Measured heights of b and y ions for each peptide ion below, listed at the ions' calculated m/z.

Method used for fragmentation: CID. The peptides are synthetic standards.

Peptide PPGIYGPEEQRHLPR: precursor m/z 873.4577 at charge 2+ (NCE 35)
252.134:1% <b3>,
272.172:6% <y2>,
365.218:7% <b4>,
385.256:5% <y3>,
468.262:1% <y7++>,
522.315:20% <y4>,
528.282:6% <b5>,
581.310:2% <y9++>,
585.303:3% <b6>,
609.821:2% <y10++>,
678.416:2% <y5>,
681.333:2% <b12++>,
682.356:1% <b7>,
691.352:6% <y11++>,
737.875:17% <b13++>,
747.894:5% <y12++>,
776.405:100% <y13++>,
786.402:12% <b14++>,
806.474:26% <y6>,
811.398:16% <b8>,
824.931:33% <y14++>,
935.517:14% <y7>,
940.441:18% <b9>,
1068.500:1% <b10>,
1161.612:3% <y9>,
1218.634:6% <y10>,
1224.601:11% <b11>,
1361.660:4% <b12>,
1381.697:3% <y11>,
1474.744:9% <b13>,
1494.781:1% <y12>,
1551.803:3% <y13>,
1571.797:3% <b14>

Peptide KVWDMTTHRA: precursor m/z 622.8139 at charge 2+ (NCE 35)
228.171:4% <b2>,
246.156:5% <y2>,
293.159:1% <y5++>,
381.186:3% <b6++>,
383.215:9% <y3>,
414.250:7% <b3>,
416.193:6% <y7++>,
484.263:17% <y4>,
500.239:9% <b8++>,
509.232:40% <y8++>,
529.277:47% <b4>,
558.766:47% <y9++>,
578.290:100% <b9++>,
585.310:32% <y5>,
660.317:6% <b5>,
716.351:52% <y6>,
761.365:5% <b6>,
831.378:46% <y7>,
862.413:5% <b7>,
999.472:16% <b8>,
1017.457:76% <y8>,
1116.526:28% <y9>,
1155.573:1% <b9>

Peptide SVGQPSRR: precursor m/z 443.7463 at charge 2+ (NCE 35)
175.119:57% <y1>,
187.108:70% <b2>,
244.129:10% <b3>,
258.156:31% <y4++>,
322.185:7% <y5++>,
331.220:6% <y2>,
350.696:88% <y6++>,
356.690:1% <b7++>,
372.188:16% <b4>,
400.230:27% <y7++>,
418.252:5% <y3>,
469.241:2% <b5>,
515.305:100% <y4>,
556.273:3% <b6>,
643.363:15% <y5>,
700.385:24% <y6>,
712.374:66% <b7>

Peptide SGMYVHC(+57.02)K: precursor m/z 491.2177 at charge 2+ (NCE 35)
145.061:1% <b2>,
147.113:3% <y1>,
272.139:2% <y4++>,
276.101:26% <b3>,
307.143:56% <y2>,
338.150:1% <b6++>,
353.671:12% <y5++>,
418.165:1% <b7++>,
419.191:69% <y6++>,
439.165:23% <b4>,
444.202:64% <y3>,
447.702:43% <y7++>,
538.233:19% <b5>,
543.271:71% <y4>,
675.292:46% <b6>,
706.334:100% <y5>,
835.323:17% <b7>,
837.375:12% <y6>,
894.396:3% <y7>

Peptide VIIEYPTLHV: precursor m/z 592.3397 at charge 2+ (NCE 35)
213.160:32% <b2>,
255.145:2% <y2>,
283.668:1% <y5++>,
326.244:15% <b3>,
365.200:1% <y6++>,
368.229:1% <y3>,
429.721:1% <y7++>,
455.286:27% <b4>,
469.277:4% <y4>,
486.263:81% <y8++>,
533.800:14% <b9++>,
542.805:6% <y9++>,
566.330:58% <y5>,
618.350:23% <b5>,
715.403:2% <b6>,
729.393:68% <y6>,
816.450:1% <b7>,
858.436:52% <y7>,
929.534:2% <b8>,
971.520:100% <y8>,
1066.593:1% <b9>,
1084.604:1% <y9>

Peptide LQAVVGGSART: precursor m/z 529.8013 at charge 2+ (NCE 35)
242.150:39% <b2>,
246.132:1% <y5++>,
276.167:3% <y2>,
313.187:34% <b3>,
324.177:1% <y7++>,
347.204:5% <y3>,
373.711:1% <y8++>,
409.230:1% <y9++>,
412.255:47% <b4>,
434.236:6% <y4>,
470.272:79% <b10++>,
473.259:7% <y10++>,
491.257:24% <y5>,
511.324:44% <b5>,
548.279:100% <y6>,
568.345:12% <b6>,
625.367:3% <b7>,
647.347:93% <y7>,
712.399:4% <b8>,
746.416:33% <y8>,
783.436:3% <b9>,
817.453:97% <y9>,
939.537:2% <b10>,
945.511:1% <y10>

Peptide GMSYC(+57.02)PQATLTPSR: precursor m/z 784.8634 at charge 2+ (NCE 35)
262.151:1% <y2>,
276.101:1% <b3>,
359.204:42% <y3>,
373.214:3% <y7++>,
437.243:1% <y8++>,
439.165:2% <b4>,
460.251:39% <y4>,
485.769:3% <y9++>,
565.785:18% <y10++>,
573.336:12% <y5>,
599.195:12% <b5>,
647.316:9% <y11++>,
674.383:24% <y6>,
690.832:13% <y12++>,
696.248:2% <b6>,
745.420:10% <y7>,
756.353:11% <y13++>,
824.307:4% <b7>,
873.479:3% <y8>,
895.344:11% <b8>,
970.532:100% <y9>,
996.391:5% <b9>,
1109.475:19% <b10>,
1130.562:29% <y10>,
1210.523:30% <b11>,
1293.626:3% <y11>,
1307.576:1% <b12>,
1380.658:2% <y12>,
1394.608:2% <b13>